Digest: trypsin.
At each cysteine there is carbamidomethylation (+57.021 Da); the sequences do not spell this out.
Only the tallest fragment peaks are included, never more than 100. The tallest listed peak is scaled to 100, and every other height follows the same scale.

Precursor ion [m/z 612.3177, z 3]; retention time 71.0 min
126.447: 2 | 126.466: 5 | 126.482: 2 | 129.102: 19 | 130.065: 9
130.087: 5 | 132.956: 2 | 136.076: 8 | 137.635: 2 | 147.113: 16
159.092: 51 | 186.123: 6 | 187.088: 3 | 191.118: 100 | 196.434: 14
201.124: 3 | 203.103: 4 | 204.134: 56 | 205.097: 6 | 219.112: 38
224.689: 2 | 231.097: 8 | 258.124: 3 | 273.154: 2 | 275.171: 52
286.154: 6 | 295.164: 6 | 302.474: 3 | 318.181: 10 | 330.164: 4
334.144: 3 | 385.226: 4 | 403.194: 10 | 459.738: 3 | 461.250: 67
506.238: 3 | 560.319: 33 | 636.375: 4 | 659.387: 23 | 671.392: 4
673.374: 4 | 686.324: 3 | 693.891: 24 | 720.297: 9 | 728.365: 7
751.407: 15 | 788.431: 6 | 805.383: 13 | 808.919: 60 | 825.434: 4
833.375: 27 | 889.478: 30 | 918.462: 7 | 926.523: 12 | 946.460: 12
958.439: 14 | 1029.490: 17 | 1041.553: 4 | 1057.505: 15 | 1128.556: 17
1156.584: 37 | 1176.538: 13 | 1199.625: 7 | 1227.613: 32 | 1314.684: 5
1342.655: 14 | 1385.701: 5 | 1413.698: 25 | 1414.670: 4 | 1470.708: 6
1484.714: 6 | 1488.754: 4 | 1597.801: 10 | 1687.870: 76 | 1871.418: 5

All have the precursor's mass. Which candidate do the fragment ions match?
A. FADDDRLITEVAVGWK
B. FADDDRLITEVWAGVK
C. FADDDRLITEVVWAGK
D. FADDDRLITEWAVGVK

Chosen: C (FADDDRLITEVVWAGK).

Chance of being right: 99%
Ion assignments: y1-H2O (129.102), y1-NH3 (130.087), y1 (147.113), imm W (159.092), y2-H2O (186.123), a2 (191.118), TE-CO internal (203.103), y2 (204.134), b2 (219.112), TE internal (231.097), WA internal (258.124), y3 (275.171), VW internal (286.154), TEV internal (330.164), b3 (334.144), VVW internal (385.226), y4 (461.250), y5 (560.319), y11++ (636.375), y6 (659.387), y12++ (693.891), b6 (720.297), y13++ (751.407), y7 (788.431), a7 (805.383), y14++ (808.919), b7 (833.375), y8 (889.478), a8 (918.462), b8 (946.460), b9-H2O (1029.490), b10 (1176.538), y15 (1687.870)